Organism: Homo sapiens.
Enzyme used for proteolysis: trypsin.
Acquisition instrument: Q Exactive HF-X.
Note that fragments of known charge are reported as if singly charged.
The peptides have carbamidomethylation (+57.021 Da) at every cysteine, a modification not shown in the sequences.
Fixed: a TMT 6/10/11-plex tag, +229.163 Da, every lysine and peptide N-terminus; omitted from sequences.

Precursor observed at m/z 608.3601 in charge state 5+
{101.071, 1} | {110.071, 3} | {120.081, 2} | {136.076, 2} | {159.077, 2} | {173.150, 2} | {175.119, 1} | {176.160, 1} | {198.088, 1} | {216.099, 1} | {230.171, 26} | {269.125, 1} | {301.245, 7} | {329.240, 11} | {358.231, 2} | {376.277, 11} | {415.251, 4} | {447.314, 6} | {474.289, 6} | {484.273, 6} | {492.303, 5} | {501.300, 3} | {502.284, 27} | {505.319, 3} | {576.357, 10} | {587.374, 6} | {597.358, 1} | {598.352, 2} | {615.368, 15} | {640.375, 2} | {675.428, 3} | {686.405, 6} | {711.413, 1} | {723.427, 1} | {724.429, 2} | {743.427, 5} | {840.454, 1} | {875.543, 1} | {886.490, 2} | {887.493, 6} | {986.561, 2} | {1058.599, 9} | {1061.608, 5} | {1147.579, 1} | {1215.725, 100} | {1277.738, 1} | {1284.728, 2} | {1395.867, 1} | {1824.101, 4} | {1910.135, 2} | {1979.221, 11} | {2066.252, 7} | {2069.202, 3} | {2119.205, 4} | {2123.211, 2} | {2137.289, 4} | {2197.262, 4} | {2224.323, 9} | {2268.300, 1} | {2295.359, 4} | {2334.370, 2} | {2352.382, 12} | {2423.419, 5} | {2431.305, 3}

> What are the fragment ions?
376.277 -> y1, 447.314 -> y2, 576.357 -> y3, 675.428 -> y4, 875.543 -> y6, 1395.867 -> y8, 1979.221 -> y11, 2066.252 -> y12, 2137.289 -> y13, 2224.323 -> y14, 2295.359 -> y15, 2352.382 -> y16, 2423.419 -> y17, 358.231 -> b2, 415.251 -> b3, 502.284 -> b4, 615.368 -> b5, 686.405 -> b6, 743.427 -> b7, 2334.370 -> y16-H2O, 484.273 -> b4-H2O, 597.358 -> b5-H2O, 474.289 -> a4, 587.374 -> a5, 198.088 -> int(AGS-H2O), 216.099 -> int(AGS), 136.076 -> Imm-Y, 230.171 -> intact tag

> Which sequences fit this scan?
1. GAGSIAGASASPKEKYSLVEAK [99%]

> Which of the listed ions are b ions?
b2, b3, b4, b5, b6 and b7.

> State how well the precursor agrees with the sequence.
Error +0.3 ppm vs. calculated m/z 608.3599.